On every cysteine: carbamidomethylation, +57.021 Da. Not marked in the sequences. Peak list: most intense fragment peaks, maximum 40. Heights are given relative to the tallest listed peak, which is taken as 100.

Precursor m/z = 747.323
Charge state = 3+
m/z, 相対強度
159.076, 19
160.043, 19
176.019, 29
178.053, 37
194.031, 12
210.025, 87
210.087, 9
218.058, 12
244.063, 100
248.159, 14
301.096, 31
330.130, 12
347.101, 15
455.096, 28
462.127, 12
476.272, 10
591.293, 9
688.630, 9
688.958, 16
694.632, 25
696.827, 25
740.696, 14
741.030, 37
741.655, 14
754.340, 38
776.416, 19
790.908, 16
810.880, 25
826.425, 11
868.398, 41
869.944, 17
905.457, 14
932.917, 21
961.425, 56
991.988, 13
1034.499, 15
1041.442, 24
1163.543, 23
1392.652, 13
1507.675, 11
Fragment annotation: [(159.076, "b2"), (218.058, "int CG"), (248.159, "y2"), (301.096, "b3-H2O"), (347.101, "int CGE"), (462.127, "int CGED"), (476.272, "y4"), (591.293, "y5"), (694.632, "y18³⁺"), (696.827, "y12²⁺"), (754.340, "y13²⁺"), (776.416, "y7"), (810.880, "y14²⁺"), (868.398, "y15²⁺"), (905.457, "y8"), (932.917, "y16²⁺"), (961.425, "y17²⁺"), (1034.499, "y9"), (1041.442, "y18²⁺"), (1163.543, "y10"), (1392.652, "y12"), (1507.675, "y13")]
Top candidate: GTCGEDLDTQEEEGKDDLTK (0.99)
Formula: C88H142N24O42S | Cleavages seen: 14 of 19 | Taxon: Mus musculus | Stretches of unproven order: G1-T2, T9-Q10, G14-K15, D17-L18, T19-K20

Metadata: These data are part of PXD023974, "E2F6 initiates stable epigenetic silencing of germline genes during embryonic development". The sample derives from Mus musculus. Recorded for this sample: strain: E14TG2a embryonic stem cells; material: nuclear extract; genotype: control (no tagged E2F6); treatment: anti-HA immunoprecipitation. MS instrument: Q Exactive Plus.